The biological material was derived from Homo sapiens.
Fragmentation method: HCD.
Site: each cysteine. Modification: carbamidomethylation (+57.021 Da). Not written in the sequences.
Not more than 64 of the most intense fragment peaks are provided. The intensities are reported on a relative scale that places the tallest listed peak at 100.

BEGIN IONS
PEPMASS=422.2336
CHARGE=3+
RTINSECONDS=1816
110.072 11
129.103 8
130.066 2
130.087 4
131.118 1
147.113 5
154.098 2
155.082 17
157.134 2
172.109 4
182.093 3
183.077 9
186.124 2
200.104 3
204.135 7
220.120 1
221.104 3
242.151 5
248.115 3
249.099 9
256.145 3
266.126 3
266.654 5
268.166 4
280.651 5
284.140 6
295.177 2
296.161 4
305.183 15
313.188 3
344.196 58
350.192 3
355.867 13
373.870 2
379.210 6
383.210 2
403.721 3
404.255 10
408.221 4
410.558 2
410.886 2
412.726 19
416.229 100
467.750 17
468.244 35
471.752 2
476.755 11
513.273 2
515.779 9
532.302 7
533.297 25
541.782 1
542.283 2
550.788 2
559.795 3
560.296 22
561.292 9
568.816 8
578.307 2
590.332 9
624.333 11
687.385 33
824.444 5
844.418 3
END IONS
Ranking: {"QALQHPWVTGK": 0.99}
Theoretical neutral mass: 1263.6724 Da
Mass error: +5.2 ppm
Explained intensity: 82%
Cleavages seen: 10 of 10
From protein: Calcium/calmodulin-dependent protein kinase type IV (CAMK4, Q16566)
Position in protein: 293-303
Organism: Homo sapiens
Observed mass: 1263.679 Da
Stretches of unproven order: none
Explained peaks:
110.072  immonium H
129.103  y1-H2O
130.087  y1-NH3
147.113  y1
172.109  a2
182.093  b2-H2O
183.077  b2-NH3
186.124  y2-H2O
200.104  b2
204.135  y2
242.151  internal-LQ
256.145  internal-PW-CO
266.126  internal-QH
280.651  b5-H2O++
284.140  internal-PW
295.177  b3-H2O
296.161  b3-NH3
305.183  y3
313.188  b3
344.196  y6++
355.867  y9+++
379.210  internal-LQH
383.210  internal-PWV
403.721  y7-H2O++
404.255  y4
412.726  y7++
416.229  parent-H2O+++
467.750  y8-H2O++
468.244  y8-NH3++
471.752  b8-H2O++
476.755  y8++
533.297  y9++
550.788  b10-H2O++
559.795  b10++
560.296  b5-H2O
568.816  y10++
578.307  b5
590.332  y5
687.385  y6
824.444  y7
844.418  b7-NH3